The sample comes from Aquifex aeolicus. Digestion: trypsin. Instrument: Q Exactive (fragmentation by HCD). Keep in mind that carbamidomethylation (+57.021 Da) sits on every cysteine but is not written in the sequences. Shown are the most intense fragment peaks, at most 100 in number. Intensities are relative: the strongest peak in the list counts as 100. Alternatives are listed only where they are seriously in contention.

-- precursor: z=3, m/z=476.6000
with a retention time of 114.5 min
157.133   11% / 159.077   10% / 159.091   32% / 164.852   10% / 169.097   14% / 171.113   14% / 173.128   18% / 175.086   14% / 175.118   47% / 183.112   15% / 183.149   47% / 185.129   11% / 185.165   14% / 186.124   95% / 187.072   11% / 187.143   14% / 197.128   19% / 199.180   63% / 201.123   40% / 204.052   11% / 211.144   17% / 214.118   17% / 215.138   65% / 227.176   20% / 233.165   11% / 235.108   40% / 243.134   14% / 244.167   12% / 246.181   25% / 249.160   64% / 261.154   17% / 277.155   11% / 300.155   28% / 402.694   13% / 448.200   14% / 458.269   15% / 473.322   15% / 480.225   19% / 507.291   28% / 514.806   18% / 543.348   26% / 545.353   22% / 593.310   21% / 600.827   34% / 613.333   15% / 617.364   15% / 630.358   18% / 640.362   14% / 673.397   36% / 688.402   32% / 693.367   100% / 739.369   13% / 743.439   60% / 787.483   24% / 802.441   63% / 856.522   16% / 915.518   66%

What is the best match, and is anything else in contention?
NVDAILEEAGLKR [99%]

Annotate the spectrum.
  186.12 a2+
  915.52 y8+
  802.44 y7+
  175.12 y1+
  673.40 y6+
  300.16 internal DAI
  514.81 y9++
  214.12 b2+
  473.32 y4+
  458.27 y8++

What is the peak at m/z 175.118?
You are looking at y1+ at m/z 175.118, which corresponds to the last residue (R), charge 1+.